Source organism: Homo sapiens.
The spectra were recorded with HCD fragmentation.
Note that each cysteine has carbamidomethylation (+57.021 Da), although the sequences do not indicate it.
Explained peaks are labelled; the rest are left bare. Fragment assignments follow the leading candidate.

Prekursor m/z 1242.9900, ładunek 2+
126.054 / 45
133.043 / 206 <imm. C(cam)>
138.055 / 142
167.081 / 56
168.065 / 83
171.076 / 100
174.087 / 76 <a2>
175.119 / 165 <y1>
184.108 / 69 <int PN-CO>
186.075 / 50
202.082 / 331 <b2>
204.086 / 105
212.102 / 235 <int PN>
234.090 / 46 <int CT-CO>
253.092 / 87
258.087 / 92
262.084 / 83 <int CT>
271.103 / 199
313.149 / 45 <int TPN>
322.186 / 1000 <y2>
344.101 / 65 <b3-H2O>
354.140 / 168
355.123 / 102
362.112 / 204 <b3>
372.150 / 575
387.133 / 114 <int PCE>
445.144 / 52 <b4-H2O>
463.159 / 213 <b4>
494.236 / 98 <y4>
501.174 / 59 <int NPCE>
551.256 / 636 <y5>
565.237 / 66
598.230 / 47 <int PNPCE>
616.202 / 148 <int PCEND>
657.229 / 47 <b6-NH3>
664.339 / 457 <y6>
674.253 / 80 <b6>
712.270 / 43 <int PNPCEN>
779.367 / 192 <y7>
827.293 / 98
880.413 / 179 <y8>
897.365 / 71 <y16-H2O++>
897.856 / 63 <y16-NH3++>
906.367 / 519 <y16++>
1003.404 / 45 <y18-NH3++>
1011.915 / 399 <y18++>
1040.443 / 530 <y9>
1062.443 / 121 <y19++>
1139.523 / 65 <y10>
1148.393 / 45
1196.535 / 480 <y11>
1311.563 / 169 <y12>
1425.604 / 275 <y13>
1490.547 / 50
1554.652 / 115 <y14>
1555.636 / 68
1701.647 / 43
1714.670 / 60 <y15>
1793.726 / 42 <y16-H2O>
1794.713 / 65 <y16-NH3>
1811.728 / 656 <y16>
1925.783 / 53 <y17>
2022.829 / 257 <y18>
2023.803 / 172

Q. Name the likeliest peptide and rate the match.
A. NSCTPNPCENDGVCTDIGGDFR
Estimated confidence: 99%